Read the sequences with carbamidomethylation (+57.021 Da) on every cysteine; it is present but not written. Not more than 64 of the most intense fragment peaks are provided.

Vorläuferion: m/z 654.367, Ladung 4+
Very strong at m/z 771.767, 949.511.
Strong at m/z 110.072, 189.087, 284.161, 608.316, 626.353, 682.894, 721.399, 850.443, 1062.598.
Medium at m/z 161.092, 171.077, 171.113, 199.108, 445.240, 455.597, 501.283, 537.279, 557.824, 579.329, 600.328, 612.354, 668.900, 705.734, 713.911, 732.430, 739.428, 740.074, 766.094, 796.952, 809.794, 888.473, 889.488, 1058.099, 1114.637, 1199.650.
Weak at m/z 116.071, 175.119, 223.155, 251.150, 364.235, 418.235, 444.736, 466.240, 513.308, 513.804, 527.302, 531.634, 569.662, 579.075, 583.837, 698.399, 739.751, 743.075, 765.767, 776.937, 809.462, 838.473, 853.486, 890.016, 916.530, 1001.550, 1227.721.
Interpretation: TSLPTPLRAHDILHLVELAAQYR
Certainty: 99%
PTMs: none
Elemental formula: C118H192N34O33
Precursor neutral mass: 2613.439 Da
Residues whose order the peaks leave open: P4-T5, P6-L13, Q21-Y22
Fragment ions: 771.77 -> y20+++, 949.51 -> y8, 850.44 -> y7, 284.16 -> b3-H2O, 1062.60 -> y9, 189.09 -> b2, 110.07 -> immonium H, 608.32 -> y5, 721.40 -> y6, 161.09 -> a2, 537.28 -> y4, 600.33 -> y10++, 705.73 -> y18+++, 171.08 -> b2-H2O, 809.79 -> y21+++ isotope, 171.11 -> internal PT-CO, 1058.10 -> y18++, 199.11 -> internal PT, 1199.65 -> y10, 809.46 -> y21+++, 251.15 -> internal LH, 223.16 -> internal LH-CO, 838.47 -> y22+++, 364.24 -> internal ILH, 579.08 -> y20++++, 776.94 -> b14++, 466.24 -> y3, 175.12 -> y1

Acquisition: Species of origin: Homo sapiens. Digestion protease: trypsin. These are HCD spectra.